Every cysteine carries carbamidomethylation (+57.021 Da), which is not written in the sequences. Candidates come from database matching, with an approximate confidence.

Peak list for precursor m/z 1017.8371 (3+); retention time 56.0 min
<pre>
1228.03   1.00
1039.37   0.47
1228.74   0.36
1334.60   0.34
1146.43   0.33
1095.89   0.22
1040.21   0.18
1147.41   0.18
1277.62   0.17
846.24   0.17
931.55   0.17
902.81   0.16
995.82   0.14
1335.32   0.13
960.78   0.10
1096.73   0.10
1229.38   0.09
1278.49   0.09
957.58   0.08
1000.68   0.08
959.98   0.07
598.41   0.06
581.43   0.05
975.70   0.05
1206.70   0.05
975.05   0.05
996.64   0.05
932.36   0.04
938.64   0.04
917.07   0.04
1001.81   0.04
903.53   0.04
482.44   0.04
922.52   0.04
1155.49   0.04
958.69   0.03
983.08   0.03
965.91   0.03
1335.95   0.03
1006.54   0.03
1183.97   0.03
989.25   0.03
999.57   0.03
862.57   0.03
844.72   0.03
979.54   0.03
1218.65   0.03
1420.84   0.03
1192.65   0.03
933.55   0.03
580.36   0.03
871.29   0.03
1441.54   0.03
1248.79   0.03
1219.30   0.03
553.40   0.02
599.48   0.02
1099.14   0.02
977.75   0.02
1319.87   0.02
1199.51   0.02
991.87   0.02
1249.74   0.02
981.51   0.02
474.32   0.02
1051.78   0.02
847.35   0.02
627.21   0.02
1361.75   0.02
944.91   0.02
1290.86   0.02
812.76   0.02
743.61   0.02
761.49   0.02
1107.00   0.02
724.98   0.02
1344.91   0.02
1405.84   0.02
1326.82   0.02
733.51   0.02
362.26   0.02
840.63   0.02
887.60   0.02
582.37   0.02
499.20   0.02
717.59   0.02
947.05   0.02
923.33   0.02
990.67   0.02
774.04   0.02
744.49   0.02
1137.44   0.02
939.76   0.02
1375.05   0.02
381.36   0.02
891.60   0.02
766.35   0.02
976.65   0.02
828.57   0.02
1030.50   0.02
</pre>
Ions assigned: 846.24: y15 2+, 959.98: y17 2+, 995.82: y18 2+, 1039.37: y19 2+, 1095.89: y20 2+, 1146.43: y21 2+, 1228.03: y22 2+, 1277.62: y23 2+, 1334.60: y24 2+, 598.41: b6, 862.57: b8, 975.70: b9, 1248.79: b12, 1361.75: b13, 938.64: b18 2+, 580.36: b6-H2O, 957.58: b9-H2O, 902.81: y16 2+ or b17 2+, 599.48: b6 isotope, 958.69: b9-H2O isotope, 976.65: b9 isotope, 1249.74: b12 isotope
Peptide: LGDVNVYTISADLPFAQARWCGANGIDK
ID confidence: 90%
Formula: C135H207N37O42S
Theoretical neutral mass: 3050.4920 Da
Precursor mass error: -0.8 ppm
Matched intensity: 52%
Backbone bonds with an ion: 11 of 27
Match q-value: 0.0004
Species: Bacillus subtilis
Measured neutral mass: 3050.489 Da
Order not fixed by the main ion series: L1-V4, P14-A18, R19-K28

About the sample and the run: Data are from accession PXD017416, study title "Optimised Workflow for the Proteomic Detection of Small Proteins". Material from Bacillus subtilis subsp. subtilis str. 168 was analysed. Conditions of this sample: strain: 168 trp+; material: cells (intracellular proteins); extract: Lys-C digest; method: LTQ Orbitrap Elite, CID. Tandem mass spectra were obtained by CID. Expect fragment mass errors of up to 0.5 m/z.